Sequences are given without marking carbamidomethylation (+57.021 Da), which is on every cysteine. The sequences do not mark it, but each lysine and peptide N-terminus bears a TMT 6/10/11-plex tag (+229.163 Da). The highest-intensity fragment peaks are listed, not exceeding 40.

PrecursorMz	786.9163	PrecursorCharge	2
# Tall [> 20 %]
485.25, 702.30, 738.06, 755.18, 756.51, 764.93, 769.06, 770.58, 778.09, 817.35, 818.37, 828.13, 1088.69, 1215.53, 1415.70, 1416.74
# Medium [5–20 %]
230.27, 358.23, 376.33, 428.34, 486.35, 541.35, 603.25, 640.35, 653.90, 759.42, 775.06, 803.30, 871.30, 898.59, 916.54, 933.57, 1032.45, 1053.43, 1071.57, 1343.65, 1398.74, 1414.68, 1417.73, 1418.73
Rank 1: QGSTVTLGDFYR
Confidence: 0.99
Other contenders: none in contention
Formula: C67[13C]4H110N17[15N]O22; Calculated mass: 1571.8147 Da; Mass error: +2.2 ppm; Share of listed intensity explained: 42%; Bond coverage: 8 of 11; Taxon: Homo sapiens; Residues whose order the peaks leave open: G2-S3, G8-D9, F10-Y11
Fragment matches: 485.25 y3, 770.58 y6, 871.30 y7, 1071.57 y9, 1215.53 y11, 358.23 b1, 603.25 b4, 702.30 b5, 803.30 b6, 916.54 b7, 1088.69 b9, 1398.74 b11, 640.35 y5-17, 898.59 b7-18, 778.09 precursor-18(2+), 486.35 y3 13C

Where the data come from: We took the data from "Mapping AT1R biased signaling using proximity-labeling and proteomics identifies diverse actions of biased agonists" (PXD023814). Organism: Homo sapiens. Sample conditions: material: cells (streptavidin-enriched proximity-labeled proteins); genotype: doxycycline-inducible AT1R-APEX overexpression; extract: biotin-streptavidin enrichment; method: TMT multiplexed labeling, Orbitrap. The peptides result from digestion with trypsin. Fragmentation was carried out by CID. Expect fragment mass errors of up to 0.5 m/z.